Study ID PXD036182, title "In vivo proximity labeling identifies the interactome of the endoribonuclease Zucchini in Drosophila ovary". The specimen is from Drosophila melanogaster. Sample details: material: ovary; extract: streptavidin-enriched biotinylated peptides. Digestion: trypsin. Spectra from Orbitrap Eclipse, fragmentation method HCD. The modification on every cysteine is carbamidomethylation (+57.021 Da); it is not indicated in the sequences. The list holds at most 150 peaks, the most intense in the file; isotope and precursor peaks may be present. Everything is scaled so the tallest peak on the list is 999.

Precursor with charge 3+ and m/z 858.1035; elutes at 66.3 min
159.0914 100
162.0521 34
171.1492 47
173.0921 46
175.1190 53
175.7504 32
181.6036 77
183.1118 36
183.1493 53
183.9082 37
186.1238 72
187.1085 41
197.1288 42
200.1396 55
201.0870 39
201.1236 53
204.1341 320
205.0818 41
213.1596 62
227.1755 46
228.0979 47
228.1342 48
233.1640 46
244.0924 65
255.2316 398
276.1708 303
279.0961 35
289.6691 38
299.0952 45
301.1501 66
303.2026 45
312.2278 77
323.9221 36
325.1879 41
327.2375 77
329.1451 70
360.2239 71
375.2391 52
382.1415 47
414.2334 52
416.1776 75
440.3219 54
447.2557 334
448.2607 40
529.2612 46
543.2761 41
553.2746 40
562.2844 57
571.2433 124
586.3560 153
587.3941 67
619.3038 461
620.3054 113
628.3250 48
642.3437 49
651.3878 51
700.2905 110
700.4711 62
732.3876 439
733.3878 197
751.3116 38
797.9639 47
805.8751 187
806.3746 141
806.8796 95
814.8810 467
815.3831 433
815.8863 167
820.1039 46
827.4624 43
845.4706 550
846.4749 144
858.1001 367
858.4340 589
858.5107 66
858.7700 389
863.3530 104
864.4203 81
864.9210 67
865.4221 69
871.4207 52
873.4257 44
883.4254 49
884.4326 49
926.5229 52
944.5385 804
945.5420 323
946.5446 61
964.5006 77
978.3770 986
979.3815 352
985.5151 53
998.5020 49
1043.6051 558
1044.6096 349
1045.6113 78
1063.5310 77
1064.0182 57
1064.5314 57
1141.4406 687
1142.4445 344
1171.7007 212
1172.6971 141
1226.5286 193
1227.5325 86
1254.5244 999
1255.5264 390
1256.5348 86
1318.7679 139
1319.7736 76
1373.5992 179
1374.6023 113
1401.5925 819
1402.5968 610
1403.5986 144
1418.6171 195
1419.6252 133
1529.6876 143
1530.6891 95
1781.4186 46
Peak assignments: y_2-H2O = 186.1238, y_2-NH3 = 187.1085, y_2 = 204.1341, internal VL = 213.1596, internal LI = 227.1755, internal FK = 276.1708, internal YD = 279.0961, y_7-H2O^2 = 301.1501, y_3 = 303.2026, internal VVL = 312.2278, internal KVV = 327.2375, y_4 = 360.2239, internal FKV = 375.2391, y_9-H2O^2 = 414.2334, internal KVVL = 440.3219, y_5 = 447.2557, y_5+i = 448.2607, y_6 = 562.2844, b_5 = 571.2433, y_12^2 = 586.3560, y_7 = 619.3038, y_7+i = 620.3054, b_6 = 700.2905, y_8 = 732.3876, y_8+i = 733.3878, y_15^2 = 797.9639, b_13-H2O^2 = 805.8751, b_13-H2O^2+i = 806.3746, b_13-H2O^2+2i = 806.8796, b_13^2 = 814.8810, b_13^2+i = 815.3831, b_13^2+2i = 815.8863, y_9-H2O = 827.4624, y_9 = 845.4706, y_9+i = 846.4749, parent^3 = 858.1001, parent^3+i = 858.4340, parent^3+2i = 858.7700, b_7 = 863.3530, b_14^2 = 864.4203, b_14^2+i = 864.9210, b_14^2+2i = 865.4221, y_10-H2O = 926.5229, y_10 = 944.5385, y_10+i = 945.5420, y_10+2i = 946.5446, b_8 = 978.3770, b_8+i = 979.3815, y_11 = 1043.6051, y_11+i = 1044.6096, y_11+2i = 1045.6113, b_18^2 = 1063.5310, b_9 = 1141.4406, b_9+i = 1142.4445, y_12 = 1171.7007, y_12+i = 1172.6971, a_10 = 1226.5286, a_10+i = 1227.5325, b_10 = 1254.5244, b_10+i = 1255.5264, b_10+2i = 1256.5348, y_13 = 1318.7679, y_13+i = 1319.7736, a_11 = 1373.5992, a_11+i = 1374.6023, b_11 = 1401.5925, b_11+i = 1402.5968, b_11+2i = 1403.5986, b_12 = 1529.6876, b_12+i = 1530.6891
Suggested sequence: [+42.0106]-GAREDEYDYLFKVVLIGDSGVGK (99%)
Modified residues: acetylation on the N-terminus
Molecular formula: C116H178N28O38
Monoisotopic mass: 2571.2857 Da
Backbone bonds with an ion: 17 of 22
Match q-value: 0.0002
Neutral mass: 2571.289 Da